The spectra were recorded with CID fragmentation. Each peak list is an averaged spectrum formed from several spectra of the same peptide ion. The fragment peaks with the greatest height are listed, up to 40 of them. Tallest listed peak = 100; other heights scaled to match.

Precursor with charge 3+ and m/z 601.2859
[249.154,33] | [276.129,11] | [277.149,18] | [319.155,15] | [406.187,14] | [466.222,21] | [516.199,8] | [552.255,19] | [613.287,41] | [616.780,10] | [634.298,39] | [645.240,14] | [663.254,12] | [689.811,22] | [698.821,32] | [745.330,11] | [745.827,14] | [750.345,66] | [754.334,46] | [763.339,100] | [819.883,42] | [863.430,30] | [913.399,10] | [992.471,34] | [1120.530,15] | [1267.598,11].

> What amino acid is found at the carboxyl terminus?
The residue is lysine (K).

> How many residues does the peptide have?
14 residues long.

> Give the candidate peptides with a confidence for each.
YLEEFQEIHFFGDK
Assignment confidence: 0.99

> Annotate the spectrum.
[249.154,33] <a2> | [276.129,11] <internal-FQ> | [277.149,18] <b2> | [319.155,15] <y3> | [406.187,14] <b3> | [466.222,21] <y4> | [516.199,8] <unassigned> | [552.255,19] <y9-NH3^2+> | [613.287,41] <y5> | [616.780,10] <unassigned> | [634.298,39] <y10^2+> | [645.240,14] <unassigned> | [663.254,12] <unassigned> | [689.811,22] <y11-H2O^2+> | [698.821,32] <y11^2+> | [745.330,11] <unassigned> | [745.827,14] <unassigned> | [750.345,66] <y6> | [754.334,46] <y12-H2O^2+> | [763.339,100] <y12^2+> | [819.883,42] <y13^2+> | [863.430,30] <y7> | [913.399,10] <unassigned> | [992.471,34] <y8> | [1120.530,15] <y9> | [1267.598,11] <y10>.

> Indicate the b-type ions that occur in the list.
b2 and b3.